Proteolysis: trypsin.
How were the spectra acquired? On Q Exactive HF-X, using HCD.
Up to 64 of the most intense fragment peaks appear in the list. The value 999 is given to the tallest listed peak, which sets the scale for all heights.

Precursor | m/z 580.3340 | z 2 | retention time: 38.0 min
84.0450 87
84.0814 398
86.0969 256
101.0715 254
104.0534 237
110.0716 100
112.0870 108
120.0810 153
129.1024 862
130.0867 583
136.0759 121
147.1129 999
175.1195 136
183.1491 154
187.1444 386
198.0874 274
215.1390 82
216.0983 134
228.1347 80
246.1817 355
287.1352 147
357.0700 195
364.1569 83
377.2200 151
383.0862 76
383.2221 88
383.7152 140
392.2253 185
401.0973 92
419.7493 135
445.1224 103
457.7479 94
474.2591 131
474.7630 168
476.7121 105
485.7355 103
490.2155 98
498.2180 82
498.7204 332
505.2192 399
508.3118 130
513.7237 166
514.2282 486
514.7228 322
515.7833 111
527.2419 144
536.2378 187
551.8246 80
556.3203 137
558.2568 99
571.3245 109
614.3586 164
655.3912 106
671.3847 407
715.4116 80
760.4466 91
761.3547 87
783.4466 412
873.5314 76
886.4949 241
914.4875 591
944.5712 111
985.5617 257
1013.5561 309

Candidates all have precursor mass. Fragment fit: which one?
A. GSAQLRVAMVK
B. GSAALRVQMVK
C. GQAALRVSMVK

It is B, GSAALRVQMVK.

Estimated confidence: confident, 99%
Ions assigned:
ion	m/z
Q-NH3 immonium	84.05
K-NH3 immonium	84.08
L/I immonium	86.10
Q immonium	101.07
M immonium	104.05
R-NH3 immonium	112.09
y1-H2O	129.10
y1-NH3	130.09
y1	147.11
b3-H2O	198.09
b3	216.10
int VQ	228.13
y2	246.18
b4	287.14
y3	377.22
b8-H2O(2+)	383.22
b8-NH3(2+)	383.72
b8(2+)	392.23
b9(2+)	457.75
y9(2+)	508.31
y10(2+)	551.82
b6	556.32
prec-H2O(2+)	571.32
b7	655.39
y6	760.45
b8	783.45
y7	873.53
a9	886.49
b9	914.49
y8	944.57
a10	985.56
b10	1013.56